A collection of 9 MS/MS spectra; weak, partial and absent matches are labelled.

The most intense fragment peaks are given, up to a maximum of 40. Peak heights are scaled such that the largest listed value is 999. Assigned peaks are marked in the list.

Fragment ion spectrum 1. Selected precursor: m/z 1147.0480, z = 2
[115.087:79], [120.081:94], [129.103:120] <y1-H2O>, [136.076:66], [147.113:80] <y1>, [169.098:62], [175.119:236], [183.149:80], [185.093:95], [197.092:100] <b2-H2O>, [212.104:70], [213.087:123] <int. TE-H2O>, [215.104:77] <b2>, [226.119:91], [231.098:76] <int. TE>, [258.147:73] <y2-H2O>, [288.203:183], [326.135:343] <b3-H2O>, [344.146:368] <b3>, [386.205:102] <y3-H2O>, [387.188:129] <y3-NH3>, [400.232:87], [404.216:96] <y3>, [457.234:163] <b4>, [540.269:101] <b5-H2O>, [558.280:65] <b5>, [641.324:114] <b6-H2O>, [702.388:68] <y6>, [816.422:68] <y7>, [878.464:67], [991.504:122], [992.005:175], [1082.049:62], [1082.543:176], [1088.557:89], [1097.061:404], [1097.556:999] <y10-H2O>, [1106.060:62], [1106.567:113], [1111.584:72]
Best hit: (ac)-ATELTTGT(ph)PLADALNNAIQEK, 0.80 or (ac)-ATELTT(ph)GTPLADALNNAIQEK, 0.10
The doubt is over which residue is modified.
Source protein: Nuclear polyadenylated RNA-binding protein Nab2 (NCU16397, V5IQ11)

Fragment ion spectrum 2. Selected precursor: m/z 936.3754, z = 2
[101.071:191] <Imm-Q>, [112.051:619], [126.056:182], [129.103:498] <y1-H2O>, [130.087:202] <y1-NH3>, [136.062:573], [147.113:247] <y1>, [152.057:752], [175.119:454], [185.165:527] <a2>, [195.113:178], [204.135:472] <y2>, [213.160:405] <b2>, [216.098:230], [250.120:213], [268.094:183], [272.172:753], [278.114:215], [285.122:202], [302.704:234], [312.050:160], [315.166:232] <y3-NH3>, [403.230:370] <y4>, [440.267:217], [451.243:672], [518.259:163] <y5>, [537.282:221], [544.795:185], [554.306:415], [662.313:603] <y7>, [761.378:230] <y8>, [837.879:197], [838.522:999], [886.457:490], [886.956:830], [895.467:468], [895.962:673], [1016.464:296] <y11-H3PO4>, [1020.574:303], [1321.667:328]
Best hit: VLSQS(ph)YGS(ph)EVGSDAQGK, 0.65 or VLS(ph)QS(ph)YGSEVGSDAQGK, 0.10 or VLS(ph)QSYGS(ph)EVGSDAQGK, 0.10 or VLSQS(ph)Y(ph)GSEVGSDAQGK, 0.05
The doubt is over which residue is modified.
Source protein: Polarized growth protein Boi2 (NCU06648, Q7S7I3)

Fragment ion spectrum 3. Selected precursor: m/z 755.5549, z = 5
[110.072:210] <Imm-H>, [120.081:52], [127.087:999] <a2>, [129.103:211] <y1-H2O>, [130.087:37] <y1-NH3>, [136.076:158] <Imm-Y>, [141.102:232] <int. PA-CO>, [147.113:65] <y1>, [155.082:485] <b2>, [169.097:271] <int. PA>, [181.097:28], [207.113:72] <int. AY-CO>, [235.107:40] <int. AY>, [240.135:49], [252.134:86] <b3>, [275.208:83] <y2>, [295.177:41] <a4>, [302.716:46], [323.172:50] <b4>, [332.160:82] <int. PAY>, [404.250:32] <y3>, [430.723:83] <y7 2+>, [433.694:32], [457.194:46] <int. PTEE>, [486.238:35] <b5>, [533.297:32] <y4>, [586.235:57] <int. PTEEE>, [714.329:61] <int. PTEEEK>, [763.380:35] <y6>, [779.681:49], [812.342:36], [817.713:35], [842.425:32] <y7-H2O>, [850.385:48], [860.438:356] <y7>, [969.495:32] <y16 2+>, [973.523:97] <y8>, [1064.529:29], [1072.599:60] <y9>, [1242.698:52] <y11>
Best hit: GPPAYANTGRDS(ph)LNGGDIHEEYHGLVLPTEEEKK, 0.55 or GPPAYANT(ph)GRDSLNGGDIHEEYHGLVLPTEEEKK, 0.30 or something else, 0.15
The doubt is over which residue is modified.
Source protein: MFS peptide transporter (NCU05079, Q7RWK5)

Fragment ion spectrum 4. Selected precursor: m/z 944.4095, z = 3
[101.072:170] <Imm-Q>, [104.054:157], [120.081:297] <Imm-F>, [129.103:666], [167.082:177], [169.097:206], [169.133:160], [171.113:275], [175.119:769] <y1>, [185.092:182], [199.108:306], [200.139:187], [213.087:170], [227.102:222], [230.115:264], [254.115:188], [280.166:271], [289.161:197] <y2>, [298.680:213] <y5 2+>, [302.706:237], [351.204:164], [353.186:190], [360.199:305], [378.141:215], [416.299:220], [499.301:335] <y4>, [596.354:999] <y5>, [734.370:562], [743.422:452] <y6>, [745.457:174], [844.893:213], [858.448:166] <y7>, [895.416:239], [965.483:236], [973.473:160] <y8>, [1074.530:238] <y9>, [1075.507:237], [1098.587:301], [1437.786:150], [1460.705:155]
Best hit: FGNQGNSGQTSQT(ph)PSSVTDDFPPLNR, 0.40 or FGNQGNSGQTSQTPSS(ph)VTDDFPPLNR, 0.20 or FGNQGNSGQTSQTPS(ph)SVTDDFPPLNR, 0.15 or FGNQGNS(ph)GQTSQTPSSVTDDFPPLNR, 0.05 or something else, 0.20
The doubt is over which residue is modified.

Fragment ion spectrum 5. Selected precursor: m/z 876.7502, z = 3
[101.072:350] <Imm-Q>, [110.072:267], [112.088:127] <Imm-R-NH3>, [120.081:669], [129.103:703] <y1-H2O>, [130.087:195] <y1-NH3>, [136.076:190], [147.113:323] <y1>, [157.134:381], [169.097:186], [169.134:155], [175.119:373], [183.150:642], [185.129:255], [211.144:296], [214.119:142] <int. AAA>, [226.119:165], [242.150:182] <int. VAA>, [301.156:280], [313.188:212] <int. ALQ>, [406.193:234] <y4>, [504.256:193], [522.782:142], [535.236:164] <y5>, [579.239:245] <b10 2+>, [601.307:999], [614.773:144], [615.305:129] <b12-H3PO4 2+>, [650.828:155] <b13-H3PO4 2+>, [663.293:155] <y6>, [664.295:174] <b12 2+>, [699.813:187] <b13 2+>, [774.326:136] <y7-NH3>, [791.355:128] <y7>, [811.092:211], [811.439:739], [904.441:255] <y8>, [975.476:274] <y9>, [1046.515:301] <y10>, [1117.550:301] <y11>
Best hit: RKS(ph)M(ox)TNTGANVAALAAALQQESGDK, 0.45 or RKSM(ox)T(ph)NTGANVAALAAALQQESGDK, 0.25 or RKSM(ox)TNT(ph)GANVAALAAALQQESGDK, 0.25
The doubt is over which residue is modified.
Source protein: C2H2-type domain-containing protein (NCU00073, Q7RX77)

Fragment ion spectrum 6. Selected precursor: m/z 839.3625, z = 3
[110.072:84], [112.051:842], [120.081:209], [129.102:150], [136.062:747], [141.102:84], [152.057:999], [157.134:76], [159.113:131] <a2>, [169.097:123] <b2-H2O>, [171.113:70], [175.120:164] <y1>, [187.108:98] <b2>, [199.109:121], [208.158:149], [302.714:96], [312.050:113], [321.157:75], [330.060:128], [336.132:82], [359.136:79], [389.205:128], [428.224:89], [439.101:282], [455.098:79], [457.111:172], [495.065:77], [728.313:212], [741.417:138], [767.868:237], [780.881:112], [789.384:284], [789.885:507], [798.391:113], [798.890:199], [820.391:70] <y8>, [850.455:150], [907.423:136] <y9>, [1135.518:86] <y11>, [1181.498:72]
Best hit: SVTDGNNSVAPAST(ph)PMSAQNSTSGR, 0.30 or SVTDGNNSVAPAS(ph)TPMSAQNSTSGR, 0.10 or S(ph)VTDGNNSVAPASTPMSAQNSTSGR, 0.05 or SVTDGNNS(ph)VAPASTPMSAQNSTSGR, 0.05 or something else, 0.50
The doubt is over which residue is modified.

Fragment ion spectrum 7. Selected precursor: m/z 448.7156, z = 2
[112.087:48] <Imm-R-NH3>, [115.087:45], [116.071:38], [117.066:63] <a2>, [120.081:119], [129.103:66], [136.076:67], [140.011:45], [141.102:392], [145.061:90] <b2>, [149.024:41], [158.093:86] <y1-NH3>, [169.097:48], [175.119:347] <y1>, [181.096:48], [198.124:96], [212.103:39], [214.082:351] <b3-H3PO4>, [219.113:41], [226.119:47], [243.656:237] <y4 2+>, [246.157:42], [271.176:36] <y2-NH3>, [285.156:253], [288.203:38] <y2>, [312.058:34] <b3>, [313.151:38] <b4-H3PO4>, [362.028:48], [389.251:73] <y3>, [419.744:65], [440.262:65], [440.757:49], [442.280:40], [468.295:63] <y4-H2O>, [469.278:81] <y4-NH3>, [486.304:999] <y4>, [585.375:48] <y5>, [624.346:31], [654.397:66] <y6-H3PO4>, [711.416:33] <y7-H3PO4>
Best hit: SGS(ph)VPTLR, 0.98
Mass error: +0.2 ppm | Backbone bonds with an ion: 6 of 7 | Source protein: DUF7892 domain-containing protein (NCU09807, Q7SDJ4)

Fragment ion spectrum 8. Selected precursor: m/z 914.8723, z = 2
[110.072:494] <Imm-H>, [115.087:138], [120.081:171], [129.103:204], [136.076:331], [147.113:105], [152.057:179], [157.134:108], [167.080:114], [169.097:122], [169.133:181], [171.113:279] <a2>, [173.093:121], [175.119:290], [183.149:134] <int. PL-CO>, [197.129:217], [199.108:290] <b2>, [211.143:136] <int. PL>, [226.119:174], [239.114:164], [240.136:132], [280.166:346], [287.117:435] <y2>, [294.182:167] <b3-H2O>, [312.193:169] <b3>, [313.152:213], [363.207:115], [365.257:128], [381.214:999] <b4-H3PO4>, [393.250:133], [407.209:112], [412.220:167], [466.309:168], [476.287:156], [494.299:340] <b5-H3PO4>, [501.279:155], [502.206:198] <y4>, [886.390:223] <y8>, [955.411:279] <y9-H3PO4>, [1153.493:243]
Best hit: TPLS(ph)IPSS(ph)PGMVSQHM, 0.80 or TPLSIPS(ph)S(ph)PGMVSQHM, 0.10
The doubt is over which residue is modified.
Source protein: BZIP domain-containing protein (NCU04058, Q7RZF9)

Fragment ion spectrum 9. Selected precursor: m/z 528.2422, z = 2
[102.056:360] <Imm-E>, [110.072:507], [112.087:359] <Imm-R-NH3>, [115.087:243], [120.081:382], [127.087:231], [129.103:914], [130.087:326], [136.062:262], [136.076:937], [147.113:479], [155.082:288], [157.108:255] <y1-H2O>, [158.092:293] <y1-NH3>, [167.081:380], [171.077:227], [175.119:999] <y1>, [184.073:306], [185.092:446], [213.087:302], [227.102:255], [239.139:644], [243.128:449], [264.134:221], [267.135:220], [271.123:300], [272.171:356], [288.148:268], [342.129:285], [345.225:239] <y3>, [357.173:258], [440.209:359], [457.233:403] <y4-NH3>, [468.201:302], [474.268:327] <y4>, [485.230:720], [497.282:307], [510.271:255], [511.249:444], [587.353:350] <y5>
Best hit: AS(ph)TELELGR, 0.60 or AST(ph)ELELGR, 0.35
The doubt is over which residue is modified.
Source protein: Nonselective cation channel protein (NCU04465, Q7RYE2)

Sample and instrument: Species sampled: Neurospora crassa. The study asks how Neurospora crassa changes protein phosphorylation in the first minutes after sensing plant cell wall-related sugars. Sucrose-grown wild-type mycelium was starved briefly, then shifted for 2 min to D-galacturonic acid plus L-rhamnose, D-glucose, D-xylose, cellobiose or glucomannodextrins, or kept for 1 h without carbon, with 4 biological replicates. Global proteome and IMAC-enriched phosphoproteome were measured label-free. For digestion, trypsin was used. Instrument used: Q Exactive.